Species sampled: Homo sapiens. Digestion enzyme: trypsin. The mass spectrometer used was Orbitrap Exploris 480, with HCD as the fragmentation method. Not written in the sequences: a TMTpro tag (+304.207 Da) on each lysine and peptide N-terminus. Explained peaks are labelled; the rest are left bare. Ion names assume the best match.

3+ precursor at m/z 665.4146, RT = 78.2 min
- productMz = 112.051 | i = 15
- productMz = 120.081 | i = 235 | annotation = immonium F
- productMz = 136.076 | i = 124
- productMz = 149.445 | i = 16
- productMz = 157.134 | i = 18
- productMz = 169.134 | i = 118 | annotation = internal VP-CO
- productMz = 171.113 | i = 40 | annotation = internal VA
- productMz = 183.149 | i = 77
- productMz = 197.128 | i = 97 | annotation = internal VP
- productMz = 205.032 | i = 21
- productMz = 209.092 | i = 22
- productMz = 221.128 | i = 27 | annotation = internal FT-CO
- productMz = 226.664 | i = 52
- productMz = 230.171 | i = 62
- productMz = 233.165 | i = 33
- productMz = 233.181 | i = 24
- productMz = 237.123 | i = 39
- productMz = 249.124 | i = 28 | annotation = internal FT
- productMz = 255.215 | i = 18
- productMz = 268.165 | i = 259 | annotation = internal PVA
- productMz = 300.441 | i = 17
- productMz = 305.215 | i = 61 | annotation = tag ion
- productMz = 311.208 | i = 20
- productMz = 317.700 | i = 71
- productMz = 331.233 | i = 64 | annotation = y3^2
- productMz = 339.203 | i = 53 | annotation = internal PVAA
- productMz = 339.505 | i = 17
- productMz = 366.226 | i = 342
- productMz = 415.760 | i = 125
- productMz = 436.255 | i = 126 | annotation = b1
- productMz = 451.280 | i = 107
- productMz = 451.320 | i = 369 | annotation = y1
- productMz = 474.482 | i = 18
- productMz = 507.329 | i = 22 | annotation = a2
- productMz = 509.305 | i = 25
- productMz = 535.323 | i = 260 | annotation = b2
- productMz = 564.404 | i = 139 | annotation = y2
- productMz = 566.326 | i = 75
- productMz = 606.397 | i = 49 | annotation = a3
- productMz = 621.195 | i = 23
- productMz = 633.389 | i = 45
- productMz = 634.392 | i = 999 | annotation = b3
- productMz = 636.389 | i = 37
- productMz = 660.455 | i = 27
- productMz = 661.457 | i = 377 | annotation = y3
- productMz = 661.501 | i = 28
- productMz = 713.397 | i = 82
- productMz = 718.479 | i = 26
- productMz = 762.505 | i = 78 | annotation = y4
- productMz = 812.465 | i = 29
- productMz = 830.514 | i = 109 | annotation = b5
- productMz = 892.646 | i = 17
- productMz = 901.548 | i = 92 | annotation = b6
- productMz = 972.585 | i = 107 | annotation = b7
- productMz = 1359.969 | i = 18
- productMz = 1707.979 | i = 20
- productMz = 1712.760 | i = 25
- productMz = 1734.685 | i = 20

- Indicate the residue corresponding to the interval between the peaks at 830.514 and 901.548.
  The gap is 71.034, which matches alanine (A), residue mass 71.037.

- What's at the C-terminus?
  It is lysine (K).

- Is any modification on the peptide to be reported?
  No, nothing to report.

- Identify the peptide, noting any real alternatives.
  MVVPVAALFTPLK, 99%